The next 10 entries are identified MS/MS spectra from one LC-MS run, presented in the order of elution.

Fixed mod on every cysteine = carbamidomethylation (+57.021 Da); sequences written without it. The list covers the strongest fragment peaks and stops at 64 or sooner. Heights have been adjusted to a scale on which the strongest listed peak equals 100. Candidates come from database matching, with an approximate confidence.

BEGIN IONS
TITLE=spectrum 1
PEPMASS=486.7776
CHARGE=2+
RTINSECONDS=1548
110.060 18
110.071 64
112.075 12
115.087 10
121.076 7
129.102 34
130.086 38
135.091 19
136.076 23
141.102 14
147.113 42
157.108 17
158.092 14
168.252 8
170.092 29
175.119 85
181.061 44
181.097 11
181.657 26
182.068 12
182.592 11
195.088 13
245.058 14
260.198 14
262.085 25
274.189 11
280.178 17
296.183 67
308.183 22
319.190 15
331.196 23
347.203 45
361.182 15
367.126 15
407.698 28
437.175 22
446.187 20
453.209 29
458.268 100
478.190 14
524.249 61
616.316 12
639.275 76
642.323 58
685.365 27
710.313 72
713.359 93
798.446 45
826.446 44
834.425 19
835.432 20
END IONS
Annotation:
m/z 129.102: y(1)-H2O
m/z 130.086: y(1)-NH3
m/z 147.113: y(1)
m/z 260.198: y(2)
m/z 642.323: b(5)
m/z 685.365: a(6)
m/z 713.359: b(6)
m/z 798.446: y(7)-H2O
m/z 826.446: b(7)
Proposed peptide: RQVEEAIK
Certainty: fairly confident
Alternative assignments: -
Precursor error: +0.7 ppm; Bonds covered: 3 of 7; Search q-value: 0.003; Measured neutral mass: 971.541 Da
Apparently also in the isolation window: NM[Oxidation]ADAYDR/2 at m/z 486.20, with y(1) 175.119, b(2) 262.085, y(3) 453.209, y(4) 524.249, y(5) 639.275, y(6) 710.313

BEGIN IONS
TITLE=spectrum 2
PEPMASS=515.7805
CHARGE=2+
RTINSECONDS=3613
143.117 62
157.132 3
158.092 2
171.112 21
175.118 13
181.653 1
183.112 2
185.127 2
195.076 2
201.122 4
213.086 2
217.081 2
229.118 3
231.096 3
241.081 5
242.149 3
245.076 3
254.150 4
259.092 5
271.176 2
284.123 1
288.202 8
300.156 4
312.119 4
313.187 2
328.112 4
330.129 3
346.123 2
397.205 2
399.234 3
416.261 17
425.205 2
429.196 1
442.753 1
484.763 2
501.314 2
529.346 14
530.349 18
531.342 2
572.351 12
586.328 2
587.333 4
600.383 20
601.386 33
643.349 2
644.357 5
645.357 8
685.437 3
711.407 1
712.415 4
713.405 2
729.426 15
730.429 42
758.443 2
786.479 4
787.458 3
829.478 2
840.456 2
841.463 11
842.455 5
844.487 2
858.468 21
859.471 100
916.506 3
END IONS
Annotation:
m/z 158.092: y(1)-NH3
m/z 175.118: y(1)
m/z 217.081: a(2)
m/z 245.076: b(2)
m/z 328.112: b(3)-H2O
m/z 346.123: b(3)
m/z 501.314: y(5)
m/z 572.351: y(6)
m/z 685.437: y(7)
m/z 786.479: y(8)
Proposed peptide: DETIAAIAAR
Certainty: fairly confident
Alternative assignments: -
Precursor error: +0.9 ppm; Bonds covered: 5 of 9; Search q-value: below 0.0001; Measured neutral mass: 1029.546 Da
Apparently also in the isolation window: AVEEALQIR/2 at m/z 514.79, with b(2) 171.112, y(2) 288.202, b(3) 300.156, y(3) 416.261, b(4) 429.196, y(4) 529.346, y(5) 600.383, y(6) 729.426, y(7) 858.468

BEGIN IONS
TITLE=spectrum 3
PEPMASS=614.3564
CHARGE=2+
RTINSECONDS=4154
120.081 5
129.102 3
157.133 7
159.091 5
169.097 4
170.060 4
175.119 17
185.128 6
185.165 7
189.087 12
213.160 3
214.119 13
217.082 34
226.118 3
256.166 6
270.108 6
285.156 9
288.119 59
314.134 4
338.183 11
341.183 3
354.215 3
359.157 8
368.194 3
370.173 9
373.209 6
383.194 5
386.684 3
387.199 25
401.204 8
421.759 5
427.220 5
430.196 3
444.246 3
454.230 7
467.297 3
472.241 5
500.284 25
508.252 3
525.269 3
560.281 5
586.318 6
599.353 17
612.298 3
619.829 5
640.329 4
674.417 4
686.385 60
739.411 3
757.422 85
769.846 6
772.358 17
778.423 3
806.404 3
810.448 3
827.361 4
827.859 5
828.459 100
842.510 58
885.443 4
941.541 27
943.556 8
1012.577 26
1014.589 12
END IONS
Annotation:
m/z 175.119: y(1)
m/z 214.119: b(2)
m/z 285.156: b(3)
m/z 368.194: b(4)-H2O
m/z 421.759: y(8)(2+)
m/z 674.417: y(6)
m/z 842.510: y(8)
m/z 943.556: y(9)
m/z 1014.589: y(10)
Proposed peptide: VNATPATLATLR
Certainty: fairly confident
Alternative assignments: -
Precursor error: -0.0 ppm; Bonds covered: 5 of 11; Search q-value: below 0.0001; Measured neutral mass: 1226.698 Da
Apparently also in the isolation window: SEALAASVLPDR/2 at m/z 614.83, with b(2) 217.082, b(3) 288.119, y(3) 387.199, b(4) 401.204, b(5) 472.241, y(4) 500.284, y(5) 599.353, y(6) 686.385, y(7) 757.422, y(8) 828.459, y(9) 941.541, y(10) 1012.577

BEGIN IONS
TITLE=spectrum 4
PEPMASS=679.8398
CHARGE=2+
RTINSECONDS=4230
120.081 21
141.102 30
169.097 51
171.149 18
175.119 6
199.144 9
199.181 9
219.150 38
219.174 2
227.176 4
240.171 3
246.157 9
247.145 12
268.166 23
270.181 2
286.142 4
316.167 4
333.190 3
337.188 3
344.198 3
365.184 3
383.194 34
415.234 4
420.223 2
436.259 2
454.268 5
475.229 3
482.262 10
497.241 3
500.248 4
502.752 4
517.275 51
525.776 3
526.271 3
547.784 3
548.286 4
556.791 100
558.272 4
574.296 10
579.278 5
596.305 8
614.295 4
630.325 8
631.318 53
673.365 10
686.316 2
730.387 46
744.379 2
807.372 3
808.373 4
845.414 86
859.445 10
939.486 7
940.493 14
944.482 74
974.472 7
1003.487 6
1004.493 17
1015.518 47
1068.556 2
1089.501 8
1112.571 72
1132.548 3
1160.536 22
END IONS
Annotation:
m/z 171.149: a(2)
m/z 175.119: y(1)
m/z 199.144: b(2)
m/z 246.157: y(2)
m/z 270.181: b(3)
m/z 337.188: y(6)(2+)
m/z 475.229: y(4)
m/z 574.296: y(5)
m/z 673.365: y(6)
m/z 686.316: b(6)
m/z 859.445: y(7)
m/z 974.472: y(8)
m/z 1089.501: y(9)
m/z 1160.536: y(10)
Proposed peptide: VVADDWVVNDAR
Certainty: fairly confident
Alternative assignments: -
Precursor error: +1.8 ppm; Bonds covered: 9 of 11; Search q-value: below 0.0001; Measured neutral mass: 1357.665 Da
Apparently also in the isolation window: VFPAVDVNPSGTR/2 at m/z 679.86, with b(2) 247.145, y(3) 333.190, b(3) 344.198, b(4) 415.234, y(4) 420.223, y(5) 517.275, y(6) 631.318, y(7) 730.387, y(8) 845.414, y(9) 944.482, y(10) 1015.518, y(11) 1112.571

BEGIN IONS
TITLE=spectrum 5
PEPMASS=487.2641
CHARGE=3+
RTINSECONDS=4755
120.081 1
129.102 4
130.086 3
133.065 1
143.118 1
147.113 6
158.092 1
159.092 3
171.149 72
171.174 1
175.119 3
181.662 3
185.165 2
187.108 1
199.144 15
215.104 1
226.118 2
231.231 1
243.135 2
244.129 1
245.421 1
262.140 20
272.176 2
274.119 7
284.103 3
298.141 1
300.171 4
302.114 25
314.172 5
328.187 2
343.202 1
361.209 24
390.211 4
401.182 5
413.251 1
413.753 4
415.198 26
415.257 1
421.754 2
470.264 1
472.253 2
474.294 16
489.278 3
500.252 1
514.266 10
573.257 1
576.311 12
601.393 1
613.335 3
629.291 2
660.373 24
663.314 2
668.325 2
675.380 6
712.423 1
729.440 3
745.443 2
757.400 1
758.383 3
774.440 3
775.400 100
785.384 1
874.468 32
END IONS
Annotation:
m/z 158.092: y(1)-NH3
m/z 175.119: y(1)
m/z 390.211: y(3)
m/z 472.253: y(4)-NH3
m/z 489.278: y(4)
m/z 573.257: b(6)
m/z 576.311: y(5)
m/z 668.325: b(7)-H2O
m/z 675.380: y(6)
m/z 774.440: y(7)
Proposed peptide: ATVGDEIVVSVTNR
Certainty: fairly confident
Alternative assignments: -
Precursor error: +1.8 ppm; Bonds covered: 7 of 13; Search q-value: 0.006; Measured neutral mass: 1458.770 Da
Apparently also in the isolation window: VVDWLVDK/2 at m/z 487.27, with y(1) 147.113, b(2) 199.144, y(2) 262.140, b(3) 314.172, y(3) 361.209, y(4) 474.294, b(4) 500.252, b(5) 613.335, y(5) 660.373, y(6) 775.400, y(7) 874.468

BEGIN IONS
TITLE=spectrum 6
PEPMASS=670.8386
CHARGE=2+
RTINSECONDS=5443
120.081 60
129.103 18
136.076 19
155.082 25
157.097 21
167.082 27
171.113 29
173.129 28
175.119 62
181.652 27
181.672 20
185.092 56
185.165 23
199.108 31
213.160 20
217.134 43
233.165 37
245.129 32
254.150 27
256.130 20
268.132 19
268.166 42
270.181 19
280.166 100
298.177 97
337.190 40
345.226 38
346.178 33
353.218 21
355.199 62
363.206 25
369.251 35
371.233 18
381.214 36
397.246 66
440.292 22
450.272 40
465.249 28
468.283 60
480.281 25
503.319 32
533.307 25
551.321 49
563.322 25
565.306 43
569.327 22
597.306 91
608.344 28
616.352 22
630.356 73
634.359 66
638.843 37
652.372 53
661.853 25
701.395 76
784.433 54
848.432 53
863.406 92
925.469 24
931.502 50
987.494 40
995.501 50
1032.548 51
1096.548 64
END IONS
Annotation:
m/z 120.081: F immonium
m/z 175.119: y(1)
m/z 217.134: a(2)
m/z 245.129: b(2)
m/z 345.226: y(3)
m/z 346.178: b(3)
m/z 565.306: y(11)-CH4SO(2+)
m/z 597.306: y(11)(2+)
m/z 630.356: y(6)
m/z 638.843: precursor-CH4SO(2+)
m/z 701.395: y(7)
m/z 784.433: y(8)-CH4SO
m/z 848.432: y(8)
m/z 931.502: y(9)-CH4SO
m/z 995.501: y(9)
m/z 1032.548: y(10)-CH4SO
m/z 1096.548: y(10)
Proposed peptide: FPTFM[Oxidation]AGIDAVR
Certainty: confident
Alternative assignments: -
Precursor error: +2.4 ppm; Bonds covered: 8 of 11; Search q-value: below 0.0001; Measured neutral mass: 1339.663 Da

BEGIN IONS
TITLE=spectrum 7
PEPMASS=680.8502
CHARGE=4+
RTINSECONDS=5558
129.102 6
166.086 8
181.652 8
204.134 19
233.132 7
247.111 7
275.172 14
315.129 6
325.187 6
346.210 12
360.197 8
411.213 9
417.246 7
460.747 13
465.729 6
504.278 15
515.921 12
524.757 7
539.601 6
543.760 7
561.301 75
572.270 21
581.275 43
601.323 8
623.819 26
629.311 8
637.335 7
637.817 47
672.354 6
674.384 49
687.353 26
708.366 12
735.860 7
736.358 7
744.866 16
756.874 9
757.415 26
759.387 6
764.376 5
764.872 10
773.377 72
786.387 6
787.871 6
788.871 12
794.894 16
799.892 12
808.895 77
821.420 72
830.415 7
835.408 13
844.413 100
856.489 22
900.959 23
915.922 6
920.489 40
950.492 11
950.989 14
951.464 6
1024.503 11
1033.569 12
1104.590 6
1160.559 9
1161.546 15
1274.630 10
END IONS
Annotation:
m/z 129.102: y(1)-H2O
m/z 204.134: y(2)
m/z 247.111: internal VM[Oxidation]
m/z 275.172: y(3)
m/z 315.129: internal DGAA
m/z 346.210: y(4)
m/z 360.197: internal LVM[Oxidation]
m/z 411.213: y(9)(2+)
m/z 417.246: y(5)
m/z 460.747: y(10)(2+)
m/z 465.729: b(9)(2+)
m/z 504.278: y(6)
m/z 515.921: b(16)(3+)
m/z 539.601: b(17)(3+)
m/z 543.760: b(11)-H2O(2+)
m/z 561.301: y(7)
m/z 572.270: b(12)-H2O(2+)
m/z 581.275: b(12)(2+)
m/z 601.323: b(5)
m/z 629.311: b(13)-NH3(2+)
m/z 637.817: b(13)(2+)
m/z 674.384: y(8)
m/z 687.353: b(14)(2+)
m/z 735.860: b(15)-H2O(2+)
m/z 736.358: b(15)-NH3(2+)
m/z 744.866: b(15)(2+)
m/z 759.387: b(7)
m/z 764.376: b(16)-H2O(2+)
m/z 764.872: b(16)-NH3(2+)
m/z 773.377: b(16)(2+)
m/z 799.892: b(17)-H2O(2+)
m/z 808.895: b(17)(2+)
m/z 821.420: y(9)
m/z 835.408: b(18)-H2O(2+)
m/z 844.413: b(18)(2+)
m/z 856.489: y(10)-CH4SO
m/z 900.959: b(19)(2+)
m/z 920.489: y(10)
m/z 950.492: b(20)(2+)
m/z 950.989: b(20)(2+) M+1
m/z 1033.569: y(11)
m/z 1161.546: b(12)
m/z 1274.630: b(13)
Proposed peptide: INHVHTGGNSSGIVDGAALVM[Oxidation]IGSAAAGK
Certainty: confident
Alternative assignments: -
Precursor error: +0.2 ppm; Bonds covered: 19 of 28; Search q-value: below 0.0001; Measured neutral mass: 2719.372 Da

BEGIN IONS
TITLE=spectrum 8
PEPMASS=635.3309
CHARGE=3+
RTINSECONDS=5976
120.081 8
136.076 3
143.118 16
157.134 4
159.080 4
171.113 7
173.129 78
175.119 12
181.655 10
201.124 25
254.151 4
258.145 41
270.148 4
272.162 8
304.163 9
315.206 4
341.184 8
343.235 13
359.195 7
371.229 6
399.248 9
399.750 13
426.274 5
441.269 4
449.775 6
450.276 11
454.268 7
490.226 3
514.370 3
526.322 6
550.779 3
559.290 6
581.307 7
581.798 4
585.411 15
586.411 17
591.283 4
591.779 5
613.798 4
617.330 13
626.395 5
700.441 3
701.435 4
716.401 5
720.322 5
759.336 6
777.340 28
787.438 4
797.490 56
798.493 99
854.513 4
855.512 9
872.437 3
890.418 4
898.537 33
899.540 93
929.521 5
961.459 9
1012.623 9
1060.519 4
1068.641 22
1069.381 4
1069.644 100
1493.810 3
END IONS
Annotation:
m/z 136.076: Y immonium
m/z 175.119: y(1)
m/z 304.163: y(2)
m/z 490.226: y(4)
m/z 720.322: y(6)
m/z 759.336: y(7)-H2O
m/z 777.340: y(7)
m/z 890.418: y(8)
m/z 961.459: y(9)
m/z 1060.519: y(10)
Proposed peptide: AGVPATALYVALGTEADER
Certainty: fairly confident
Alternative assignments: -
Precursor error: +1.1 ppm; Bonds covered: 8 of 18; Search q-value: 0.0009; Measured neutral mass: 1902.971 Da
Apparently also in the isolation window: SIGITPDALILR/2 at m/z 634.88, with b(2) 201.124, b(3) 258.145, b(4) 371.229, y(4) 514.370, y(5) 585.411, y(7) 797.490, y(8) 898.537, y(10) 1068.641

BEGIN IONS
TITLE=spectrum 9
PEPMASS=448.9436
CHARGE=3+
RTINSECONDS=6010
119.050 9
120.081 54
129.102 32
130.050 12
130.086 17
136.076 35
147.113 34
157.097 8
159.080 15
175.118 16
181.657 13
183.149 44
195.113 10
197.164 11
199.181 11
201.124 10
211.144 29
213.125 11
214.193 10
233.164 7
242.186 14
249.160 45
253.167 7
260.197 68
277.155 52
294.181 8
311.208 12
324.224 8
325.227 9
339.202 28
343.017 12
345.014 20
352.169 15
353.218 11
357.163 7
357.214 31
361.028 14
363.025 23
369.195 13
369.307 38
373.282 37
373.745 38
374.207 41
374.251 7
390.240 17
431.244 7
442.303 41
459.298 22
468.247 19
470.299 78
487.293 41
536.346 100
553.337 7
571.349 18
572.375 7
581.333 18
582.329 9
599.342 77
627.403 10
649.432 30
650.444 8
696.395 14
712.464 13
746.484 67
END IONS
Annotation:
m/z 129.102: y(1)-H2O
m/z 130.086: y(1)-NH3
m/z 136.076: Y immonium
m/z 147.113: y(1)
m/z 183.149: internal PI-CO
m/z 211.144: internal PI
m/z 214.193: a(2)
m/z 242.186: b(2)
m/z 249.160: internal IY-CO
m/z 260.197: y(2)
m/z 277.155: internal IY
m/z 339.202: b(3)-H2O
m/z 357.214: b(3)
m/z 373.282: y(3)
m/z 373.745: y(6)(2+)
m/z 374.207: internal PIY
m/z 390.240: internal IYL
m/z 442.303: a(4)
m/z 470.299: b(4)
m/z 487.293: internal PIYL
m/z 536.346: y(4)
m/z 571.349: a(5)
m/z 581.333: b(5)-H2O
m/z 599.342: b(5)
m/z 649.432: y(5)
m/z 696.395: b(6)
m/z 746.484: y(6)
Proposed peptide: KLDIEPIYLLK
Certainty: confident
Alternative assignments: -
Precursor error: +1.9 ppm; Bonds covered: 9 of 10; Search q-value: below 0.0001; Measured neutral mass: 1343.809 Da

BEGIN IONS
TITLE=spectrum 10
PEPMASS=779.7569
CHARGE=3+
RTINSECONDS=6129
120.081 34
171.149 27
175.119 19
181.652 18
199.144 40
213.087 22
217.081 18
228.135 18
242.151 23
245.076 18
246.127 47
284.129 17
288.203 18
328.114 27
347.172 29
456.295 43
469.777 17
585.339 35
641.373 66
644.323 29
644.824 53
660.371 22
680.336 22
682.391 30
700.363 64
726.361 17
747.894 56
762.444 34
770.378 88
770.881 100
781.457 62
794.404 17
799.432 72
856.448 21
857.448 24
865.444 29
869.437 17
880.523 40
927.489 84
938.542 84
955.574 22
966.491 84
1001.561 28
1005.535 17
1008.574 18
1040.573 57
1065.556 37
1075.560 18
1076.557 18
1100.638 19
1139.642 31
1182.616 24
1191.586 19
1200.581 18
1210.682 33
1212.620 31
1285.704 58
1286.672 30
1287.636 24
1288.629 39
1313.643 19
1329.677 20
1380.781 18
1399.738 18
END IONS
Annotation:
m/z 120.081: F immonium
m/z 175.119: y(1)
m/z 228.135: internal LGG
m/z 242.151: internal ALG
m/z 469.777: y(10)(2+)
m/z 641.373: y(7)
m/z 682.391: b(6)
m/z 700.363: b(12)(2+)
m/z 781.457: b(7)
m/z 880.523: b(8)
m/z 938.542: y(10)
m/z 1008.574: b(9)
m/z 1182.616: y(12)
m/z 1329.677: y(13)
m/z 1399.738: b(12)
Proposed peptide: RLDTPVVVQFDEPSLPAALGGR
Certainty: fairly confident
Alternative assignments: -
Precursor error: +0.0 ppm; Bonds covered: 8 of 21; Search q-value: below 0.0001; Measured neutral mass: 2336.249 Da
Apparently also in the isolation window: DETVDLQSAGIAVIQVDEPALR/3 at m/z 780.41, with b(2) 245.076, y(2) 288.203, y(4) 456.295, y(5) 585.339, y(7) 799.432, y(8) 927.489, y(9) 1040.573, y(10) 1139.642, b(12) 1200.581, y(11) 1210.682, y(13) 1380.781

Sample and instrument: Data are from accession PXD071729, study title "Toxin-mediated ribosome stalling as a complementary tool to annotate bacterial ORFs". The biological material was derived from Mycobacterium tuberculosis H37Rv. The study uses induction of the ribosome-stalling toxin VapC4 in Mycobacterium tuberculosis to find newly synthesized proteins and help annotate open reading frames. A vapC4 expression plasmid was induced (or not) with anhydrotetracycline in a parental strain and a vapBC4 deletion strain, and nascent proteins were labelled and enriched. The peptides result from digestion with trypsin. Measured on Orbitrap Eclipse.